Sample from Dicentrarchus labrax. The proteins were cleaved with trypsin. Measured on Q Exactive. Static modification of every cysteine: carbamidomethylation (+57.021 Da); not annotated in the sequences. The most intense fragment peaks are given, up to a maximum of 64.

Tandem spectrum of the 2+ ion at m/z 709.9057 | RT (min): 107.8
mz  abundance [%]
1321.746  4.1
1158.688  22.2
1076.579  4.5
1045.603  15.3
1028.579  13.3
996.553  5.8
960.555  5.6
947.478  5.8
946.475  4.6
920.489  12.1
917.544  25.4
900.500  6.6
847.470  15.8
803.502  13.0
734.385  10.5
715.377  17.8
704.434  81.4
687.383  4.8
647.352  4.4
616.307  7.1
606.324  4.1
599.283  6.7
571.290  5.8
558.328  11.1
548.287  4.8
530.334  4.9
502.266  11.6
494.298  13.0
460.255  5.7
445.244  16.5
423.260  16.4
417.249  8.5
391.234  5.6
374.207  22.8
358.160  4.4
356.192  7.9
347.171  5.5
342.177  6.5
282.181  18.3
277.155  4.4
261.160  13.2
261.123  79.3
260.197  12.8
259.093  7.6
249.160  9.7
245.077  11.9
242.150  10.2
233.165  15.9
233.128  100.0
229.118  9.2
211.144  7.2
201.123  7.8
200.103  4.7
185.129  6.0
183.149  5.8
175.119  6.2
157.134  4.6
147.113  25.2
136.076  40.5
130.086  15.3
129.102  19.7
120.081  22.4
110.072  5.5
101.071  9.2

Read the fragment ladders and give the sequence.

Precursor neutral mass is 1417.797 Da (m/z 709.9057, charge state 2+).

y series from the C-terminal end, starting value H2O + H+ (19.018):
y1 147.113: +128.095 = K
y2 260.197: +113.084 = L/I
y3 423.260: +163.063 = Y
y4 494.298: +71.038 = A
y6 704.434: +210.136 = perhaps L/I + P (order unknown)
y7 803.502: +99.068 = V
y8 917.544: +114.042 = N
y9 1045.603: +128.059 = Q
y10 1158.688: +113.085 = L/I
y11 1321.746: +163.058 = Y
Remainder from the last y ion to MH+: 97.06 = P

b series read N-terminus first; origin at a proton (1.007):
b2 261.123: +260.116 = perhaps L/I + M(+15.99), or P + Y (order unknown)
b3 374.207: +113.084 = L/I
b4 502.266: +128.059 = Q
b5 616.307: +114.041 = N
b6 715.377: +99.070 = V
b ion 996.553: +281.176 = a gap that this step does not resolve
The whole peptide (MH+ - H2O) lies 404.24 above the last b ion, matching a gap that this step does not resolve

Putting the steps together: PYLQNV{210.136}AYLK. This is not a full sequence. L is written for L/I.

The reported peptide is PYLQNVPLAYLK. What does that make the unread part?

- PL: calculated 210.137, observed 210.136
Total: 1417.797 Da calculated, 1417.797 Da from the precursor.

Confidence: 99%
Fragment ions: [(101.071, "imm. Q"), (129.102, "y1-H2O"), (130.086, "y1-NH3"), (136.076, "imm. Y"), (147.113, "y1"), (157.134, "internal LA-CO"), (183.149, "internal PL-CO"), (185.129, "internal LA"), (211.144, "internal PL"), (233.128, "a2"), (242.150, "internal LQ"), (249.160, "internal YL-CO"), (260.197, "y2"), (261.123, "b2"), (277.155, "internal YL"), (282.181, "internal PLA"), (342.177, "internal QNV"), (356.192, "internal LQN"), (374.207, "b3"), (423.260, "y3"), (445.244, "internal PLAY"), (494.298, "y4"), (502.266, "b4"), (558.328, "internal PLAYL"), (599.283, "b5-NH3"), (616.307, "b5"), (687.383, "a6"), (704.434, "y6"), (715.377, "b6"), (803.502, "y7"), (917.544, "y8"), (996.553, "b9"), (1028.579, "y9-NH3"), (1045.603, "y9"), (1158.688, "y10"), (1321.746, "y11")]